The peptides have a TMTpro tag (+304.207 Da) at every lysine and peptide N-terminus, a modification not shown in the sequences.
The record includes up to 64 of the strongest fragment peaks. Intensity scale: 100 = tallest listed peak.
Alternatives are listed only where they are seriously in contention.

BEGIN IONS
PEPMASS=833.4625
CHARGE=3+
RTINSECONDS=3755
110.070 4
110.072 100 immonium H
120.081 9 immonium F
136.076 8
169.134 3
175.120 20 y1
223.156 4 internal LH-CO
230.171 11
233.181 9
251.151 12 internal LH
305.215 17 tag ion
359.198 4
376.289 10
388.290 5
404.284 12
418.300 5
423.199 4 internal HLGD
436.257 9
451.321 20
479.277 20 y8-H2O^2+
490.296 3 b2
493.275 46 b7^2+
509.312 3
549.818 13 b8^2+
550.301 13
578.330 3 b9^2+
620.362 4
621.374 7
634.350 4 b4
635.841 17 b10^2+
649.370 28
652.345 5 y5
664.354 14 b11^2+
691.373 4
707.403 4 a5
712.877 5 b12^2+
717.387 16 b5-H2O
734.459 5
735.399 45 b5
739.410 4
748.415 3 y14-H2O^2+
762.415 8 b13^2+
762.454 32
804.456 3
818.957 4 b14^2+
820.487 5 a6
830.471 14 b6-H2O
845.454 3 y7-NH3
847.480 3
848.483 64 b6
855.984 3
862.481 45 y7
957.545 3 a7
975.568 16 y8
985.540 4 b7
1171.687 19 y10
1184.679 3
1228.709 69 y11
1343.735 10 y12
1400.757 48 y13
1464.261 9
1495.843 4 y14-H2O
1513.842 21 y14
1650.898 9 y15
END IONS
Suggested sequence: GQGSTLHLGDGPVLPIFQTTR 0.99
Elemental formula: C105[13C]7H181N29[15N]2O33 | Theoretical neutral mass: 2497.3614 Da | Explained intensity: 76% | Backbone bonds with an ion: 14 of 20 | From protein: Myosin XVIIIb (Myo18b, E9PV66) | Protein's organism: Mus musculus | Observed mass: 2497.366 Da | Stretches of unproven order: G1-Q2, G3-S4, P15-I16, F17-T20

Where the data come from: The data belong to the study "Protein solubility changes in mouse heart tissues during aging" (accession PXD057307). This one is from Mus musculus. Conditions of this sample: material: heart tissue; fraction: 31. Proteins were digested with trypsin. Setup: Q Exactive HF, HCD.